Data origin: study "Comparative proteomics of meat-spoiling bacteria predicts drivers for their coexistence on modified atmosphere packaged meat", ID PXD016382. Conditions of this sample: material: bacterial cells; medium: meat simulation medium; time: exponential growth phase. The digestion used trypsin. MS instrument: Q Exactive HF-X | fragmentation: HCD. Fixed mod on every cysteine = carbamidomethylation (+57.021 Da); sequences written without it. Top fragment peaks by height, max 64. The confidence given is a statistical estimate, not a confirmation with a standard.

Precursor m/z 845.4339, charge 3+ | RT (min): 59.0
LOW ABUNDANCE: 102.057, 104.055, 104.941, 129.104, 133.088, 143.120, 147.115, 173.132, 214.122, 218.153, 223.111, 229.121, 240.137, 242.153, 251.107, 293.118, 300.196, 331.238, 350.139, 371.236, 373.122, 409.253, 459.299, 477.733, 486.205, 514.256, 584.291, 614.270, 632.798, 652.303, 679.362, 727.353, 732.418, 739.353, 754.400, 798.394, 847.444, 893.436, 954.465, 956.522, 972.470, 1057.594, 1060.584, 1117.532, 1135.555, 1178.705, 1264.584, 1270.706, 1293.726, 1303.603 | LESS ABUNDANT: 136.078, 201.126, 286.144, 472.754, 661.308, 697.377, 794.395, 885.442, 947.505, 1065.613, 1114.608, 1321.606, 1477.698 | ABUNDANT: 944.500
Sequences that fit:
1. EGLHFIGMSYEGVGIPDCIQLAK: 0.99
Mods: only the fixed ones
Formula: C113H176N28O34S2
Calculated mass: 2533.2345 Da
Error: +17.9 ppm
Intensity explained: 77%
Backbone bonds with an ion: 16 of 22
Protein match: Coproporphyrinogen III oxidase (hemG, A0A1D2L3L6)
Measured neutral mass: 2533.280 Da
Residues whose order the peaks leave open: E1-F5, Y10-E11, C18-I19
Peak assignments:
- y1 +K, 147.12
- y2 +A, 218.15
- y3 +L, 331.24
- y4 +Q, 459.30
- y6 +CI, 732.42
- y7 +D, 847.44
- y8 +P, 944.50
- y8++, 472.75
- y9 +I, 1057.59
- y10 +G, 1114.61
- y12 +GV, 1270.71
- b5, 584.29
- b6 +I, 697.38
- b7 +G, 754.40
- b8 +M, 885.44
- b9 +S, 972.47
- b11 +YE, 1264.58
- b11++, 632.80
- b12 +G, 1321.61
- b12++, 661.31
- b14 +VG, 1477.70
- b14++, 739.35
- y1-H2O, 129.10
- y2-NH3, 201.13
- b6-H2O, 679.36
- b9-H2O, 954.47
- b9-H2O++, 477.73
- b10-H2O, 1117.53
- b12-H2O, 1303.60
- b12-H2O++, 652.30
- a1, 102.06
- int(GVG), 214.12
- int(SY-CO), 223.11
- int(IQ), 242.15
- int(SY), 251.11
- int(EGV), 286.14
- int(YE), 293.12
- int(YEG), 350.14
- int(PDC), 373.12
- int(IPDC), 486.21
- int(PDCIQ), 614.27
- int(PDCIQL), 727.35
- imm M, 104.06
- imm Y, 136.08